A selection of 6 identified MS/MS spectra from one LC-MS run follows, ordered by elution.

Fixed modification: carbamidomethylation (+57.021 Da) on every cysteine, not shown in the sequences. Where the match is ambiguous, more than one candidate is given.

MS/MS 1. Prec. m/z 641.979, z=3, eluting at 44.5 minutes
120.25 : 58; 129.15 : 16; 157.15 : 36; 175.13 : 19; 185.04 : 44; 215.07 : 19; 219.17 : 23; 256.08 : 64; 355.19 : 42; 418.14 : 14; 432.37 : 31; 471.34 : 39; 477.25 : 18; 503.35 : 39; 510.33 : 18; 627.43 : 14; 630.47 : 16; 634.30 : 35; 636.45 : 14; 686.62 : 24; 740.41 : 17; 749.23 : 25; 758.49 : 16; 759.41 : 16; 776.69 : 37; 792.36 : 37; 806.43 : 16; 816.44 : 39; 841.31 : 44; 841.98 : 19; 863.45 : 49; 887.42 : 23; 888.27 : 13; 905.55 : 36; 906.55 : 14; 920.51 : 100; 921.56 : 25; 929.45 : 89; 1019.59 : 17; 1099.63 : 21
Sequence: EKQSTAIFVGGGDMAAGER - 99%
What each peak is:
y1 175.13
y5 503.35
y6 634.30
y7 749.23
y8 806.43
y9 863.45
y10 920.51
y11 1019.59
y11(2+) 510.33
b7 758.49
b8 905.55
y1-18 157.15
b6-18 627.43
b7-18 740.41
b8-18 887.42
y4 or y9(2+) 432.37
F immonium 120.25
b8-18 isotope 888.27
b8 isotope 906.55
y10 isotope 921.56

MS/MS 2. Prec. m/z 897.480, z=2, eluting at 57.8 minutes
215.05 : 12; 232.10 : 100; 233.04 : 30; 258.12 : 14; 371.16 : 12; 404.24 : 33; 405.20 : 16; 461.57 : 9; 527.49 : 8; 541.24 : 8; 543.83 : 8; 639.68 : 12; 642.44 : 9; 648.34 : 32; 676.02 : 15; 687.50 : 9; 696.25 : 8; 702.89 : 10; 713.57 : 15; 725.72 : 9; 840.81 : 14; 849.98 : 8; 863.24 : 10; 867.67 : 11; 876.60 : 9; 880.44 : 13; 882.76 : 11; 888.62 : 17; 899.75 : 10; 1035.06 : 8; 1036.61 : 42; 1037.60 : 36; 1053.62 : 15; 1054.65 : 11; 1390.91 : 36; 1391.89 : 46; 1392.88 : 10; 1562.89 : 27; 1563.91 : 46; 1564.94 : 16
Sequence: SAVLEAAVPAPLRDGDGR - 90%
What each peak is:
y2 232.10
y4 404.24
y10 1053.62
y10(2+) 527.49
y13(2+) 648.34
b3 258.12
b4 371.16
b7 642.44
b14 1390.91
b14(2+) 696.25
b16 1562.89
y2-17 215.05
y10-17 1036.61
a8 713.57
prec-18(2+) 888.62
y10 isotope 1054.65

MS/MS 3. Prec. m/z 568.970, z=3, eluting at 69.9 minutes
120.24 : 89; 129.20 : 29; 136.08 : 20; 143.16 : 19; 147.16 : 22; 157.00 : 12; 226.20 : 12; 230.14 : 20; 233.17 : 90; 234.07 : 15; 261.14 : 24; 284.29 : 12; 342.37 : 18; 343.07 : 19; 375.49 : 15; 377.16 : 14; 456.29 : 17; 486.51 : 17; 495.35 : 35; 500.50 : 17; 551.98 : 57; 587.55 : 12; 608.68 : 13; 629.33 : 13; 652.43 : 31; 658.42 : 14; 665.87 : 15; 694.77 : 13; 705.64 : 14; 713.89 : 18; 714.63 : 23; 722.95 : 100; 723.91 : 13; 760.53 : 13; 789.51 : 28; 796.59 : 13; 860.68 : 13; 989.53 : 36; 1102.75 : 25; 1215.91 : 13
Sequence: LFNDLLEAHGYATLK - 99%
What each peak is:
y1 147.16
y6 652.43
y7 789.51
y9 989.53
y9(2+) 495.35
y10 1102.75
y10(2+) 551.98
y11(2+) 608.68
y12(2+) 665.87
y13(2+) 722.95
y14(2+) 796.59
b2 261.14
y1-18 129.20
y9-18(2+) 486.51
y13-18(2+) 713.89
a2 233.17
b13-18(2+) or y13-17(2+) 714.63
F immonium 120.24
Y immonium 136.08

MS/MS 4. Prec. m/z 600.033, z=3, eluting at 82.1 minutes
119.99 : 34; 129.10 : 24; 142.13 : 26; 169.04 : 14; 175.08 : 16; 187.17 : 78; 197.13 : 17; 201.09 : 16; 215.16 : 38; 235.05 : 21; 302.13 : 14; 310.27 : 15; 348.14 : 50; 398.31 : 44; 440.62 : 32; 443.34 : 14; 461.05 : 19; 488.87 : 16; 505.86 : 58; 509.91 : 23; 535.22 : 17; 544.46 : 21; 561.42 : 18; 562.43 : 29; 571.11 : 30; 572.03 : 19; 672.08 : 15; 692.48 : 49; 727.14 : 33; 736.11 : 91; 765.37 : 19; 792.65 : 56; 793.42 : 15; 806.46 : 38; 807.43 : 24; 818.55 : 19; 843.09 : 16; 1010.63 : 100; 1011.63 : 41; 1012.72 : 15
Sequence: LTLSFLLPLKTPAAQGK - 99%
What each peak is:
y6 571.11
y10 1010.63
y10(2+) 505.86
y13(2+) 692.48
y14(2+) 736.11
y15(2+) 792.65
y16(2+) 843.09
b2 215.16
b8(2+) 443.34
y1-18 129.10
b2-18 197.13
b3-18 310.27
b5-18 544.46
a2 187.17
b5 or y11(2+) 562.43
F immonium 119.99
y10 isotope 1011.63

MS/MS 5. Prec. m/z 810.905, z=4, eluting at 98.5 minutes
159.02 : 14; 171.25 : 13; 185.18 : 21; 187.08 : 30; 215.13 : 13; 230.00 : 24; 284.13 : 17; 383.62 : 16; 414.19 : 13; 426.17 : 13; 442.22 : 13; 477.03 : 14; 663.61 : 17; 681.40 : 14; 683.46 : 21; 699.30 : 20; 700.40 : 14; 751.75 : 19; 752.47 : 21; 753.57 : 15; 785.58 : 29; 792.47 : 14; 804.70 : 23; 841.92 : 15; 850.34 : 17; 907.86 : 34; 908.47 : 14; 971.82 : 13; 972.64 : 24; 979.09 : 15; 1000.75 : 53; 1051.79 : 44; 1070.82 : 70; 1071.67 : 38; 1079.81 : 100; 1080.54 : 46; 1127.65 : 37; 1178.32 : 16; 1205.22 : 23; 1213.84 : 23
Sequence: GETQALVVATLGTGEDEQFIDALEGTYKER - 90%
What each peak is:
y15(2+) 907.86
y16(2+) 971.82
y17(2+) 1000.75
y19(2+) 1079.81
b2 187.08
b7 699.30
y3-18 414.19
b7-18 681.40
a2 159.02
y13(2+) or y21-18(3+) 785.58

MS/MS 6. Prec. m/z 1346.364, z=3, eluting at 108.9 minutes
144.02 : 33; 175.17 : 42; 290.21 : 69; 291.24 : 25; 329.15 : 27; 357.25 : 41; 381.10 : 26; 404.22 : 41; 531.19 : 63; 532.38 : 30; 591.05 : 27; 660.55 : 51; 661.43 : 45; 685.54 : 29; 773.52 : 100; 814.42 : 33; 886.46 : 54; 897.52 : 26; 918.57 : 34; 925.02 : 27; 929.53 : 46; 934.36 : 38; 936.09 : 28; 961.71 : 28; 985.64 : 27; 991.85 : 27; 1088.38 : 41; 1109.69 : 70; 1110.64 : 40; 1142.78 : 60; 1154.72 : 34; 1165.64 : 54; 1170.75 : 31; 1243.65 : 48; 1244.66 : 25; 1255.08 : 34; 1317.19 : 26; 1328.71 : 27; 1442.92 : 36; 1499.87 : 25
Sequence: MSQAVAHGDLVFLAGQVAADVVGTGVTAQTQQILEQIDR - 90%
What each peak is:
y1 175.17
y2 290.21
y4 531.19
y5 660.55
y6 773.52
y7 886.46
y9 1142.78
y10 1243.65
y12 1442.92
y17(2+) 929.53
b9 897.52
b11 1109.69
b13(2+) 685.54
b19(2+) 934.36
b20(2+) 991.85
b3-18 329.15
b19-18(2+) 925.02
y4 isotope 532.38
b11 isotope 1110.64
y10 isotope 1244.66

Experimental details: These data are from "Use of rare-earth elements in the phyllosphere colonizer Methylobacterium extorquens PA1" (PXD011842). Derived from Methylorubrum extorquens PA1. Protein cleavage by trypsin. For these measurements the instrument was Orbitrap Fusion and fragmentation was done by HCD. Fragment m/z values are accurate only to about 0.5.